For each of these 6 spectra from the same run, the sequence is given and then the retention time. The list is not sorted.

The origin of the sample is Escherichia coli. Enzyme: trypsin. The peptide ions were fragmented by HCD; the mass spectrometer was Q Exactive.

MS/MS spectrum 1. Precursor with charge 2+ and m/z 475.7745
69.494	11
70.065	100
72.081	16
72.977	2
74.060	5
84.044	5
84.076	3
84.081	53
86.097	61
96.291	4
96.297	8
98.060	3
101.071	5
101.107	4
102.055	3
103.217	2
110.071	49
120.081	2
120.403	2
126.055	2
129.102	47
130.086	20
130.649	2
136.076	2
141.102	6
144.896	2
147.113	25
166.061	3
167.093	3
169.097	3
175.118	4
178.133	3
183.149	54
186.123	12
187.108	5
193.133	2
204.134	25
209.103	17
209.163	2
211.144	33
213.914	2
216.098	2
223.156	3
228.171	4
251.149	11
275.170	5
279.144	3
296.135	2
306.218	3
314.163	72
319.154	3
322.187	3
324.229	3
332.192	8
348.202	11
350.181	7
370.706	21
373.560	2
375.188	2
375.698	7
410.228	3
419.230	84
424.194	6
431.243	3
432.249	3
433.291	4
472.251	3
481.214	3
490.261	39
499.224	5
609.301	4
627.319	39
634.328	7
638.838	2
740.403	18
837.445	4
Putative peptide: LPLHASGAGK
Est. probability: 0.99
Other possibilities: none close
Peaks accounted for: y1 = 147.11, y2 = 204.13, y3 = 275.17, y4 = 332.19, y6 = 490.26, y7 = 627.32, y7^2+ = 314.16, y8 = 740.40, y8^2+ = 370.71, b2 = 211.14, b3 = 324.23, y1-H2O = 129.10, y1-NH3 = 130.09, y2-H2O = 186.12, y2-NH3 = 187.11, y6-H2O = 472.25, y9-H2O^2+ = 410.23, b2-H2O = 193.13, b3-H2O = 306.22, a2 = 183.15, internal HA = 209.10, internal ASG = 216.10, internal LH-CO = 223.16, internal LH = 251.15, internal HAS = 296.14, internal LHA = 322.19, internal PLH = 348.20, imm(P) = 70.07, imm(K-NH3) = 84.08, imm(L/I) = 86.10, imm(K) = 101.11, imm(H) = 110.07
Recorded at 18.7 min

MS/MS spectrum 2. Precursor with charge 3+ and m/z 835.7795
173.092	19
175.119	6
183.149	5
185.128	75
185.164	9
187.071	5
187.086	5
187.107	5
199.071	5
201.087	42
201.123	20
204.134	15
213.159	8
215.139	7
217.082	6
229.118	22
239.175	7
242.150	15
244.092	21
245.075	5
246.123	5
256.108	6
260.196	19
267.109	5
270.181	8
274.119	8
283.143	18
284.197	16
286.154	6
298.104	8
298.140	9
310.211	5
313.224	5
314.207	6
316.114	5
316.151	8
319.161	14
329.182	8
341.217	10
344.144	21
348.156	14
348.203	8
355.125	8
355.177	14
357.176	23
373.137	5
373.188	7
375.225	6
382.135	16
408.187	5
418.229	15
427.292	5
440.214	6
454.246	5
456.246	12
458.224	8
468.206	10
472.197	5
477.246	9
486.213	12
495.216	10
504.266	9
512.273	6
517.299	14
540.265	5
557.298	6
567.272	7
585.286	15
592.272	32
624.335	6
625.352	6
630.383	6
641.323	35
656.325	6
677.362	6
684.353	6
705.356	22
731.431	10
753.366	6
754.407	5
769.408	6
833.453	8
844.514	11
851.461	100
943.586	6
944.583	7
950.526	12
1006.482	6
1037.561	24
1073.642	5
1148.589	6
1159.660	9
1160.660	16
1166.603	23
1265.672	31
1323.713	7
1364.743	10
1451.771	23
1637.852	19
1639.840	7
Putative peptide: AIVEDAGLVWSVVESVPIHEDIK
Est. probability: 0.99
Other possibilities: none close
Peaks accounted for: y2 = 260.20, y3 = 375.23, y4 = 504.27, y5 = 641.32, y6 = 754.41, y7 = 851.46, y8 = 950.53, y9 = 1037.56, y10 = 1166.60, y11 = 1265.67, y12 = 1364.74, y13 = 1451.77, y14 = 1637.85, b2 = 185.13, b3 = 284.20, b7 = 656.33, b8 = 769.41, y7-H2O = 833.45, y10-H2O = 1148.59, y11-H2O^2+ = 624.34, internal AGL = 242.15, internal DAG = 244.09, internal GLV = 270.18, internal EDA-H2O = 298.10, internal VES-H2O = 298.14, internal VPI = 310.21, internal EDA = 316.11, internal VES = 316.15, internal AGLV = 341.22, internal VED = 344.14, internal PIH = 348.20, internal VWS-H2O = 355.18, internal DAGL = 357.18, internal EDAG = 373.14, internal VWS = 373.19, internal HED = 382.14, internal PIHE = 477.25, internal IHED = 495.22, internal PIHED = 592.27, internal PIHEDI = 705.36
Likely interfering peptide: AEFYSEVLTIVVDGK/2 at m/z 835.44, with b2 = 201.09, y2 = 204.13, y3 = 319.16, b3 = 348.16, y4 = 418.23, y5 = 517.30, y6 = 630.38, y7 = 731.43, y8 = 844.51, y9 = 943.59, y11 = 1159.66
Recorded at 78.1 min

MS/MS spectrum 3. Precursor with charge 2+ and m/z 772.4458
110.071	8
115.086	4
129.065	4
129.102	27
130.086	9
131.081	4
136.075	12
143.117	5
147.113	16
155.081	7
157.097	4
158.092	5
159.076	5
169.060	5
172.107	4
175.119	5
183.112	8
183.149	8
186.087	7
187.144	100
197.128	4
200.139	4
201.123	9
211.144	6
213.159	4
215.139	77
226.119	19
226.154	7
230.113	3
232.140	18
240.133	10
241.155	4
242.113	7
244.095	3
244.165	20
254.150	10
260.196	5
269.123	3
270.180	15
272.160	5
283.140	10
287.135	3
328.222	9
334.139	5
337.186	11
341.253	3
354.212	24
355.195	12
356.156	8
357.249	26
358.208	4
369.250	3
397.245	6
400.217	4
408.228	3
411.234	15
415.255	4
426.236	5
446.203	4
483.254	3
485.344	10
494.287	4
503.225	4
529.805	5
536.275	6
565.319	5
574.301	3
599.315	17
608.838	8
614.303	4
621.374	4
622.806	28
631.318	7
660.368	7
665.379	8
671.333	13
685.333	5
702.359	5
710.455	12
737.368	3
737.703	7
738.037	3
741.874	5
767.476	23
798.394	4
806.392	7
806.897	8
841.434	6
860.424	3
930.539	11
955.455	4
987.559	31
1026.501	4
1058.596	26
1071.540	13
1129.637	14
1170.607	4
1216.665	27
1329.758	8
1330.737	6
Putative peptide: TLLSAAGYGPQKPLK
Est. probability: 0.99
Other possibilities: none close
Peaks accounted for: y1 = 147.11, y2 = 260.20, y3 = 357.25, y4 = 485.34, y6 = 710.46, y7 = 767.48, y8 = 930.54, y9 = 987.56, y9^2+ = 494.29, y10 = 1058.60, y10^2+ = 529.81, y11 = 1129.64, y11^2+ = 565.32, y12 = 1216.67, y12^2+ = 608.84, y13 = 1329.76, y13^2+ = 665.38, b2 = 215.14, b3 = 328.22, b4 = 415.26, y1-H2O = 129.10, y1-NH3 = 130.09, b2-H2O = 197.13, b4-H2O = 397.25, b12-NH3 = 1170.61, a2 = 187.14, internal AG = 129.07, internal SA-CO = 131.08, internal GP = 155.08, internal SA = 159.08, internal LS-H2O = 183.11, internal PL-CO = 183.15, internal LS = 201.12, internal PL = 211.14, internal PQ = 226.12, internal KP = 226.15, internal SAA = 230.11, internal LSA-H2O = 254.15, internal LSA = 272.16, internal GPQ = 283.14, internal SAAG = 287.14, internal PQK = 354.21, internal GPQK = 411.23, internal YGPQ = 446.20, imm(Y) = 136.08
Recorded at 36.2 min

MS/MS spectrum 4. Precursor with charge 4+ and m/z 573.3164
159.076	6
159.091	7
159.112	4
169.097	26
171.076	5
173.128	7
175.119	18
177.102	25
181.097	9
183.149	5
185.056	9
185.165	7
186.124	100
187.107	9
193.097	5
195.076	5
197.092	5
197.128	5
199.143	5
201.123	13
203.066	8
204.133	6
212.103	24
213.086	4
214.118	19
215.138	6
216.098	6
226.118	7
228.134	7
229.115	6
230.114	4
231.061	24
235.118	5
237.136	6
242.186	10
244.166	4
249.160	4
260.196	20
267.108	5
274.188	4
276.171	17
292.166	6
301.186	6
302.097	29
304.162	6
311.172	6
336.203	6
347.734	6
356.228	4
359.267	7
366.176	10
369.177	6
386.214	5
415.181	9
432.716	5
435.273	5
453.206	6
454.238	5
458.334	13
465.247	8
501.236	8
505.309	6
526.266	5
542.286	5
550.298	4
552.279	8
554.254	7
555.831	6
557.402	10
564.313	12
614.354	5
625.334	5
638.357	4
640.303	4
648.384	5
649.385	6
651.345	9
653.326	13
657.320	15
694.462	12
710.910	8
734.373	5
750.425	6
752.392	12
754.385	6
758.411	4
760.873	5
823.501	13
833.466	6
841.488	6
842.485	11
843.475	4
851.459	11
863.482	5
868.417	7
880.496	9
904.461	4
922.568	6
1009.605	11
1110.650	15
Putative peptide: NVDDALKNPNVTSVEHVVVLK
Est. probability: 0.99
Other possibilities: none close
Peaks accounted for: y2 = 260.20, y3 = 359.27, y4 = 458.33, y5 = 557.40, y6 = 694.46, y6^2+ = 347.73, y7 = 823.50, y8 = 922.57, y9 = 1009.61, y9^2+ = 505.31, y10 = 1110.65, y10^2+ = 555.83, y13^2+ = 710.91, b2 = 214.12, b14^2+ = 734.37, y2-H2O = 242.19, b2-NH3 = 197.09, a2 = 186.12, internal DDA = 302.10, internal PNV = 311.17, internal HVV = 336.20, internal LKN = 356.23, internal VEH = 366.18, internal DDAL = 415.18, internal HVVV = 435.27, internal SVEH = 453.21, internal KNPN = 454.24, internal VEHV = 465.25
Recorded at 53.8 min

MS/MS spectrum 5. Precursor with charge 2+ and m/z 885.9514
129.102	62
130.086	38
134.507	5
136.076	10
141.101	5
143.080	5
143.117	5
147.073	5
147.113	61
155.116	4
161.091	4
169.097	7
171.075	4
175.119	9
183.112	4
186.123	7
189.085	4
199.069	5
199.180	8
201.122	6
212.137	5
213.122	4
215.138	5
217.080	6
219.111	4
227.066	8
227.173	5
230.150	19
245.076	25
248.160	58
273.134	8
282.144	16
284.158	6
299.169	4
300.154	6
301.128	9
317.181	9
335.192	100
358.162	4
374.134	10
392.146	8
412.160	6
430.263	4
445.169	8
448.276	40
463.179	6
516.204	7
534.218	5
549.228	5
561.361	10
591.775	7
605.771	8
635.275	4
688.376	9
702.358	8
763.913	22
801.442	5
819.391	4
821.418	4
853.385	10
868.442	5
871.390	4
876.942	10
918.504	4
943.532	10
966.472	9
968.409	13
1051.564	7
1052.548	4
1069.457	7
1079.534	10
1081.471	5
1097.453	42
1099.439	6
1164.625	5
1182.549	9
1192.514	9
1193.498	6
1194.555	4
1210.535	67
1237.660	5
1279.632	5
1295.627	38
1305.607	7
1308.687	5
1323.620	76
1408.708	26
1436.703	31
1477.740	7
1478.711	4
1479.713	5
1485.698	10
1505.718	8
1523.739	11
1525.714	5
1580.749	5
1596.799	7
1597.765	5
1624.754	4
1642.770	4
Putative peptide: EDFAAYRDELIISTK
Est. probability: 0.99
Other possibilities: none close
Peaks accounted for: y1 = 147.11, y2 = 248.16, y3 = 335.19, y4 = 448.28, y5 = 561.36, y8 = 918.50, y13^2+ = 763.91, y14^2+ = 821.42, b2 = 245.08, b3 = 392.15, b4 = 463.18, b5 = 534.22, b7 = 853.39, b8 = 968.41, b9 = 1097.45, b9^2+ = 549.23, b10 = 1210.54, b10^2+ = 605.77, b11 = 1323.62, b12 = 1436.70, b13 = 1523.74, y1-H2O = 129.10, y1-NH3 = 130.09, y2-H2O = 230.15, y3-H2O = 317.18, y4-H2O = 430.26, b2-H2O = 227.07, b3-H2O = 374.13, b4-H2O = 445.17, b5-H2O = 516.20, b10-H2O = 1192.51, b10-NH3 = 1193.50, b11-H2O = 1305.61, b13-H2O = 1505.72, a2 = 217.08, a9 = 1069.46, a11 = 1295.63, a12 = 1408.71, p-H2O^2+ = 876.94, internal AA = 143.08, internal ST-CO = 161.09, internal ST-H2O = 171.08, internal IS-H2O = 183.11, internal ST = 189.09, internal LI-CO = 199.18, internal IS = 201.12, internal FA = 219.11, internal LI = 227.17, internal DEL = 358.16, imm(Y) = 136.08
Recorded at 55.9 min

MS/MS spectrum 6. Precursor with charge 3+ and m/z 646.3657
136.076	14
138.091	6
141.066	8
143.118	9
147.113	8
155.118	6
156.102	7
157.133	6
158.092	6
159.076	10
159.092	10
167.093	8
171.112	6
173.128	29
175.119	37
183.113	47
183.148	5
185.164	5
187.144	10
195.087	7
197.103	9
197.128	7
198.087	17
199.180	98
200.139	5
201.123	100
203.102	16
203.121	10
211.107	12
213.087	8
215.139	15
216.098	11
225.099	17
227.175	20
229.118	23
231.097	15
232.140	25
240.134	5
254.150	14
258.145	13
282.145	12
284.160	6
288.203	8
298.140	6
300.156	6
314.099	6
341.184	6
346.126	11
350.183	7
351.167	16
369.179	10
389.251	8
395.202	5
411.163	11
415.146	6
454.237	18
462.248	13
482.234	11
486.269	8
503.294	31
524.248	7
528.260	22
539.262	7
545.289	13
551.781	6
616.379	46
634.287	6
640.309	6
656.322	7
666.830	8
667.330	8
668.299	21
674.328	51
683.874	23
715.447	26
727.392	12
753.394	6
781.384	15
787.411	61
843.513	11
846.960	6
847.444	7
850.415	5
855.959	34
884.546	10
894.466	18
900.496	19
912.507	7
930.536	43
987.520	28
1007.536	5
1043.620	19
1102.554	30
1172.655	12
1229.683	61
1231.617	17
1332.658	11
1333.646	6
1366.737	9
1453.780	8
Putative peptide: IISGISHGEISQVLNTLR
Est. probability: 0.99
Other possibilities: none close
Peaks accounted for: y1 = 175.12, y2 = 288.20, y3 = 389.25, y4 = 503.29, y5 = 616.38, y6 = 715.45, y8 = 930.54, y9 = 1043.62, y10 = 1172.66, y11 = 1229.68, y12 = 1366.74, y12^2+ = 683.87, y13 = 1453.78, y13^2+ = 727.39, y16^2+ = 855.96, y17^2+ = 912.51, b2 = 227.18, b9 = 894.47, y1-NH3 = 158.09, y4-NH3 = 486.27, y16-H2O^2+ = 846.96, y16-NH3^2+ = 847.44, a2 = 199.18, internal ISG-H2O = 240.13, internal ISG = 258.15, internal GEI-H2O = 282.15, internal GEI = 300.16, internal GISH = 395.20, internal SHGE = 411.16
Recorded at 64.1 min